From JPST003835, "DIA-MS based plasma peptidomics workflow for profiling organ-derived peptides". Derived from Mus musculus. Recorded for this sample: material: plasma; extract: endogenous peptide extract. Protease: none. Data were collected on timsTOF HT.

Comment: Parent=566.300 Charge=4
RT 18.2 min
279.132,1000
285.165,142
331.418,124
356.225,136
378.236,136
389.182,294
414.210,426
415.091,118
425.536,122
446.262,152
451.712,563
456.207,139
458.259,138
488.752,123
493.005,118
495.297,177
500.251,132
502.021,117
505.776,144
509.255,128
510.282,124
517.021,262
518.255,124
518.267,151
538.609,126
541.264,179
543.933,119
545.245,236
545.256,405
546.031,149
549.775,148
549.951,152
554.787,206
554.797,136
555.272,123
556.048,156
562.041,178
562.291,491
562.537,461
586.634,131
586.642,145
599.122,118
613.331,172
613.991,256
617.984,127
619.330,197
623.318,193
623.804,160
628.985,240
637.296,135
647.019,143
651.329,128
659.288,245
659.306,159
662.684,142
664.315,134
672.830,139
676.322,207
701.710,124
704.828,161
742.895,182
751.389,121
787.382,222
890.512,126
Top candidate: RQEMNKDLEEVKQKVQPY
Probability: 0.90
Could also be: none
Modifications: none
Formula: C97H160N28O32S
Monoisotopic mass: 2261.1474 Da
From protein: Apolipoprotein A-I (Apoa1, Q00623)
Measured neutral mass: 2261.171 Da
Order taken from the database: R1-Q2, L8-E10, K12-V15, P17-Y18
Annotation: 279.132 is y2, 285.165 is b2, 389.182 is y3-H2O, 414.210 is b3, 451.712 is b7(2+), 495.297 is y8(2+), 545.245 is b4, 562.041 is precursor-NH3(4+), 619.330 is b15(3+), 637.296 is b10(2+), 659.288 is b5, 787.382 is b6, 890.512 is y7